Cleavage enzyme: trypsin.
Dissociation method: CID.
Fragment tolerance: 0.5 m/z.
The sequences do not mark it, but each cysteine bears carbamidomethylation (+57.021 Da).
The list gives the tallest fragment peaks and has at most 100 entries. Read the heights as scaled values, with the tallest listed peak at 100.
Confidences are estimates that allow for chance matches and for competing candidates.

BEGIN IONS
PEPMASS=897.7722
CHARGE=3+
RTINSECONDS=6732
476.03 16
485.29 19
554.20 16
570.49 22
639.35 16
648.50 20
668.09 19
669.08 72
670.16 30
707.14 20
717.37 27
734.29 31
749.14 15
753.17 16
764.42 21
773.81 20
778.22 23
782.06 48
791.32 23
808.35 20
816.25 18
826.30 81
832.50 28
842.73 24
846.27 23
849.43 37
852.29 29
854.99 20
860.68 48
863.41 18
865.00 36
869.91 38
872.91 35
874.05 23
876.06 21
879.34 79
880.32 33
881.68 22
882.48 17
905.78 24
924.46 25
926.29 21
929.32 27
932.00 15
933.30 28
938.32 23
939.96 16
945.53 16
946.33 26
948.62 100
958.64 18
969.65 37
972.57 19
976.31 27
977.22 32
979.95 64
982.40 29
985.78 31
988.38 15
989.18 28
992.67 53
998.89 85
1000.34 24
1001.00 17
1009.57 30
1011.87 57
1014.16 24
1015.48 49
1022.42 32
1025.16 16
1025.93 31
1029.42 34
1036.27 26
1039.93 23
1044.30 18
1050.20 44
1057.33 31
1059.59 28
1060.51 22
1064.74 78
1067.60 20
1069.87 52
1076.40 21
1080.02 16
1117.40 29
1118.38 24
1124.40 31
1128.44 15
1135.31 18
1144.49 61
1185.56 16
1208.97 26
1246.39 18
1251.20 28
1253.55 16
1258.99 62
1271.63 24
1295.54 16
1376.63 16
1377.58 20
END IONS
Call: IMTM[Oxidation]VDPNAAGVVTFQAFIDFMTR - 55% or IM[Oxidation]TMVDPNAAGVVTFQAFIDFMTR - 40%
Precursor neutral mass: 2690.295 Da
Explained peaks, taking the likeliest candidate: 669.08 [y(5)+], 1258.99 [b(23)++], 1011.87 [b(19)++], 1069.87 [b(20)++], 670.16 [y(5)+ 13C], 1117.40 [b(11)+], 929.32 [y(7)+], 1000.34 [y(8)+], 1118.38 [b(11)+ 13C], 764.42 [y(6)-H2O+], 1376.63 [y(11)+], 554.20 [y(4)+], 1128.44 [y(9)+]